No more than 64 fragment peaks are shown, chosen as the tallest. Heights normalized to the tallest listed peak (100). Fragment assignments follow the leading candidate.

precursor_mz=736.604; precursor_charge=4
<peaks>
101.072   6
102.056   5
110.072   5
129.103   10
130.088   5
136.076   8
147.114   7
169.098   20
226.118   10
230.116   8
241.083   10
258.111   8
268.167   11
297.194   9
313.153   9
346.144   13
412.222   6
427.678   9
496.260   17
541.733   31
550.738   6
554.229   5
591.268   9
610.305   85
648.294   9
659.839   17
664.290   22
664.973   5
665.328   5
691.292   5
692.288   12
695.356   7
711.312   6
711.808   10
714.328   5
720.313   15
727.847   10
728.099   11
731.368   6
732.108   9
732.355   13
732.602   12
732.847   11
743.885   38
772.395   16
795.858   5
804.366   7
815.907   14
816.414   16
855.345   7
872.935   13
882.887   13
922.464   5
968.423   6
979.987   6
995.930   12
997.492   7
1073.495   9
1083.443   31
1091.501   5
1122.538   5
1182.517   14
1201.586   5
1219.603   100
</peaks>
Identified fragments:
  1219.603 y10
  610.305 y10^2
  743.885 y13^2
  1083.443 b10-17
  541.733 b10-18^2
  169.098 internal PA
  496.260 y13^3
  659.839 y11^2
  816.414 y15^2 isotope
  772.395 y14^2
  720.313 b14-18^2
  1182.517 b11-17
  815.907 y15^2
  732.355 parent-17^4
  346.144 b7-18^2
  872.935 y16^2
  732.602 parent-17^4 isotope
  732.847 parent-17^4 2nd isotope
  268.167 internal PAV
  226.118 internal GPA
  241.083 b2-17
  129.103 y1-18
  427.678 b8-18^2
  732.108 parent-18^4
  313.153 internal SGPA
  591.268 b11-18^2
  648.294 b12-18^2
  136.076 imm Y
  258.111 b2
  230.116 a2
  804.366 b16-18^2
  147.114 y1
  695.356 y12^2
  101.072 a1
  968.423 b9-17
  979.987 y18^2
  550.738 b10^2
  102.056 imm E
  691.292 b7-18
  1201.586 y10-18
  922.464 y17^2
  110.072 imm H
  554.229 b6-18
  1122.538 y9
  130.088 y1-17
Assignment: QEEGGAHYLDVNSGPAVPTEERPEAYK
Estimated confidence: high, 90%
PTMs: none
Intensity explained: 80%
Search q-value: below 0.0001
From protein: Dihydropteroate synthase, DHPS (DEACI_1300, A0A8S0XC08)
Protein positions: 34-60
Taxon: Acididesulfobacillus acetoxydans
Order not shown by the fragments: Q1-E2, E3-L9, T19-Y26

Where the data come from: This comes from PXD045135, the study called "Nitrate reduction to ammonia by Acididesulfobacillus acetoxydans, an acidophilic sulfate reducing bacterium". The material is from Acididesulfobacillus acetoxydans. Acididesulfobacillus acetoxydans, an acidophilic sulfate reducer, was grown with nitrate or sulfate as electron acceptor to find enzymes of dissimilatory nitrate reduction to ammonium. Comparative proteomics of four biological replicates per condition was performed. The digest was prepared with trypsin. Instrument: Orbitrap Exploris 480, HCD.